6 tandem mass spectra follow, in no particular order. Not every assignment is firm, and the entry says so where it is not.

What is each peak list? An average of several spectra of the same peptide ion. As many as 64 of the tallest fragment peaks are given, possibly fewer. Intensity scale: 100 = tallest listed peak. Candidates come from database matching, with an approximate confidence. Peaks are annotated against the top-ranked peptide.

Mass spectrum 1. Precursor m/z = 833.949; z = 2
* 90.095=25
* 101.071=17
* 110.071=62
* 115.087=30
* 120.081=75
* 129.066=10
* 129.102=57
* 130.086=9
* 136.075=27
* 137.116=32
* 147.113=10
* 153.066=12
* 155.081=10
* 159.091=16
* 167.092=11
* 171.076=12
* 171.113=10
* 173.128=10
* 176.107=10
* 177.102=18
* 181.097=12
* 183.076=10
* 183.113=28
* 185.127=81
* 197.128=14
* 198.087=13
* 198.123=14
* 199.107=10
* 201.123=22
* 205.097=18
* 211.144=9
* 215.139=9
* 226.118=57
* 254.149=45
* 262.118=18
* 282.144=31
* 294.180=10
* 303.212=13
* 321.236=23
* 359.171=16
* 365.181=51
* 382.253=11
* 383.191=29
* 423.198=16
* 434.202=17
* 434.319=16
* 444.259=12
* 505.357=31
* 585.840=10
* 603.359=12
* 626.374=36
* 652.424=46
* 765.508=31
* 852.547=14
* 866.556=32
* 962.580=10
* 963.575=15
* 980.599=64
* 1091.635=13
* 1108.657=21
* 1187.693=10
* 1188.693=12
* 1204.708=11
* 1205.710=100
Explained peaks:
y3 382.25
b2-17 183.08
b3-17 282.14
b4-17 383.19
a1 101.07
imm. F 120.08
Ranking:
#1 QAVTNPQNTLFAIK(-nh3)R(-nh3) (confidence 60%)

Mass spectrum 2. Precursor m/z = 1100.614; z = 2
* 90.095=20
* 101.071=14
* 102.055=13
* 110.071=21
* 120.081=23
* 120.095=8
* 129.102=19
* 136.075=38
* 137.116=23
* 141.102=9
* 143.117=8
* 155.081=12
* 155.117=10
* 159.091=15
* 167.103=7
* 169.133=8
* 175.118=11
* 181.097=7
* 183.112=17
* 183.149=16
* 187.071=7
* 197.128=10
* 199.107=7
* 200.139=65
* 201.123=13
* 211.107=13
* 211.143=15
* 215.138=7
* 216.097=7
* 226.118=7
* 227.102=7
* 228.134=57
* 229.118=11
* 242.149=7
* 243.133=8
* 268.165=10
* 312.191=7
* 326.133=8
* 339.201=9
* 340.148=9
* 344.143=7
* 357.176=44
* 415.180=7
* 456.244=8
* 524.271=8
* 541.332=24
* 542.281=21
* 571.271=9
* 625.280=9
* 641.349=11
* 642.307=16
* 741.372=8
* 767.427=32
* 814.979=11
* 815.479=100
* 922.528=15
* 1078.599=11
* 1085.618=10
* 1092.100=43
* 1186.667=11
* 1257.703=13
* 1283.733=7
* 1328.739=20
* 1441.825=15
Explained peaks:
y5 541.33
y7 767.43
y16^2 815.48
y18^2 922.53
b2 228.13
b3 357.18
b4 456.24
b5 571.27
b6 642.31
b7 741.37
y11-18 1186.67
y12-18 1257.70
y13-18 1328.74
y14-18 1441.83
b2-17 211.11
b3-17 340.15
b6-17 625.28
a2 200.14
parent-17^2 1092.10
int DA 187.07
int PE-28 199.11
int EV-28 201.12
int IE-28 215.14
int PE 227.10
int EV 229.12
int IE 243.13
int EVD-18 326.13
int EVD 344.14
int EVDA 415.18
imm. E 102.06
Ranking:
#1 NIEVDAVIAATGLR(+10)PETALAR(+10) (confidence 90%)
Intensity explained: 58%; Organism: Escherichia coli

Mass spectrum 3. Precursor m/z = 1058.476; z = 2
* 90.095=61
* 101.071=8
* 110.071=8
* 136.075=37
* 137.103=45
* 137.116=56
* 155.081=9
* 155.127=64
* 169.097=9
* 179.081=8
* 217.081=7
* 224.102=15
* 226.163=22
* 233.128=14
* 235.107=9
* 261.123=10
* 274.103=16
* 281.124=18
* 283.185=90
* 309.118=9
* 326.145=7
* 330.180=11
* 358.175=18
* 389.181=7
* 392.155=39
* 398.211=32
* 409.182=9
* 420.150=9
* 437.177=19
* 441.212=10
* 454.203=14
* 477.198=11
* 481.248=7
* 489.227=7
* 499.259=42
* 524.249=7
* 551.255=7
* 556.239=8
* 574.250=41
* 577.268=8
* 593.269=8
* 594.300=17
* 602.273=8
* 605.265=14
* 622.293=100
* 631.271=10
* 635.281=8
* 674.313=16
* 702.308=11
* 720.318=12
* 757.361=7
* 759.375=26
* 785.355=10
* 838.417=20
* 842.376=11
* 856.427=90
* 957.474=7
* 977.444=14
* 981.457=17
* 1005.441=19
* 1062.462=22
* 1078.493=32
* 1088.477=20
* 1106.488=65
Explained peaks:
y13^2 702.31
a1 101.07
imm. Y 136.08
Ranking:
#1 (cam)-AQGNM(cam)PAYGYTPPYTDGAK (confidence 40%)
#2 AQGNM(cam)PAYGYTPPYTD(cam)GAK (confidence 10%)
Positional isomers that this scan does not fully resolve.

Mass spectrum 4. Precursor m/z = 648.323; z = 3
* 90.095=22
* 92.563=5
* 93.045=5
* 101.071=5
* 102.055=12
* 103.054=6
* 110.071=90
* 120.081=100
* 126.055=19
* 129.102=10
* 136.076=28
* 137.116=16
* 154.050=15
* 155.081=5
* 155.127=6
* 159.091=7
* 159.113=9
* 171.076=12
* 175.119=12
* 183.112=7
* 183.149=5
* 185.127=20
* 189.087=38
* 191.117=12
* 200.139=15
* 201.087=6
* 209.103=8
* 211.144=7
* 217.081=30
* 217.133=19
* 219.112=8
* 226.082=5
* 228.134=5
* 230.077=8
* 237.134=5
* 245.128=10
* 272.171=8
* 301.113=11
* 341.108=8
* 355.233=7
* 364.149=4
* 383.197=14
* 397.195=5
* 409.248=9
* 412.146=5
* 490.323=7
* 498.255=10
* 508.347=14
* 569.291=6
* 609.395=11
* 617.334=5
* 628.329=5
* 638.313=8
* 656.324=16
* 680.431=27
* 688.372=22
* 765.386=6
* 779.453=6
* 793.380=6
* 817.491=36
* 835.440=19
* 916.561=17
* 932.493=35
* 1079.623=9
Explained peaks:
y1 185.13
y4 508.35
y5 609.40
y6 680.43
y7 817.49
y7^2 409.25
y8 916.56
y9 1079.62
b2 217.08
b3 364.15
a2 189.09
int PL-28 183.15
int FA-28 191.12
int AE 201.09
int HA 209.10
int PL 211.14
int FA 219.11
int ND 230.08
int VH 237.13
int NDA 301.11
imm. E 102.06
imm. H 110.07
imm. F 120.08
imm. Y 136.08
Ranking:
#1 SEFAENDAYVHATPLIR(+10) (confidence 99%)
Intensity explained: 55%; Organism: Escherichia coli

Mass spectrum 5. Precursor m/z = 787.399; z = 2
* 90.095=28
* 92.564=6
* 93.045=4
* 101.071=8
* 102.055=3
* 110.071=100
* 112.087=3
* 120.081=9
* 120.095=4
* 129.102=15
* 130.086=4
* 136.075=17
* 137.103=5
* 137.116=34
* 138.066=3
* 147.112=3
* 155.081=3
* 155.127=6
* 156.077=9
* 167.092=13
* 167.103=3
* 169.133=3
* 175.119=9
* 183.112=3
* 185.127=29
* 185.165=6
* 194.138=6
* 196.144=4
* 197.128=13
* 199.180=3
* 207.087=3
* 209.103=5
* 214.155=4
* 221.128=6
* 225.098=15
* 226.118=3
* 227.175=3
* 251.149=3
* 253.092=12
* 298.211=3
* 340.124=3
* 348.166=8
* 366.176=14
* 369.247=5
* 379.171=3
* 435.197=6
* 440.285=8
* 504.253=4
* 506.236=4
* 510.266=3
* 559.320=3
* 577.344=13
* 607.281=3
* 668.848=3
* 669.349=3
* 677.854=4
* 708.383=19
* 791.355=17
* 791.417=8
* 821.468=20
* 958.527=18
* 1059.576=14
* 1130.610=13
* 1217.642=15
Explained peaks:
b3 366.18
b3-18 348.17
b4-18 435.20
b5-18 506.24
b6-18 607.28
int N(deam)HS 340.12
imm. H 110.07
Ranking:
#1 LN(deam)HSATHLMHAALR(cit) (confidence 60%)

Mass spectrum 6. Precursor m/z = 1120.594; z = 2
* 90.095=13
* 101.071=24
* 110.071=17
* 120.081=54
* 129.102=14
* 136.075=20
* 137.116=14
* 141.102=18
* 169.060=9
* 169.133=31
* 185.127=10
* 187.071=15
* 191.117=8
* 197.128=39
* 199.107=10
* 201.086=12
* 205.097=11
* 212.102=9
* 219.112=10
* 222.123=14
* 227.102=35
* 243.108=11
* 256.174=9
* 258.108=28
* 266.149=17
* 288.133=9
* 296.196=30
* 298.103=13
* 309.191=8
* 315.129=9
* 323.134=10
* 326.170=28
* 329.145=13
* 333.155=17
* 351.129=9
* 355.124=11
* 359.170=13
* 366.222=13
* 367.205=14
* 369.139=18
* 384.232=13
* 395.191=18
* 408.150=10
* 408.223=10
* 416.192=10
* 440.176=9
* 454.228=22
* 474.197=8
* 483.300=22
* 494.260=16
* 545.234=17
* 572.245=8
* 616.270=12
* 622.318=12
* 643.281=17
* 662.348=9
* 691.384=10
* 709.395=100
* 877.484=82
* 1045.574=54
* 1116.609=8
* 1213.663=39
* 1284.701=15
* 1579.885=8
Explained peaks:
y2 256.17
y3 384.23
y4 483.30
y6 709.40
y8 877.48
y10 1045.57
y11 1116.61
y12 1213.66
y13 1284.70
y16 1579.89
b2 205.10
b3 333.16
y1-18 137.12
y3-18 366.22
y3-17 367.21
y6-18 691.38
b6-18 572.25
b7-18 643.28
int GE-18 169.06
int PV-28 169.13
int GE 187.07
int PV 197.13
int PE-28 199.11
int EA 201.09
int PE 227.10
int GQG 243.11
int GEA 258.11
int PAP 266.15
int PVV 296.20
int QGE 315.13
int PEV 326.17
int GEAA 329.15
int PAPE 395.19
int PEVQ 454.23
int PAPEV 494.26
int PAPEVQ 622.32
imm. Q 101.07
imm. F 120.08
Ranking:
#1 FGQGEAAPVVAPAPAPAPEVQTK(+8) (confidence 99%)
Intensity explained: 74%; Organism: Escherichia coli

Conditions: The sample is from Escherichia coli. For these spectra the fragmentation method was HCD.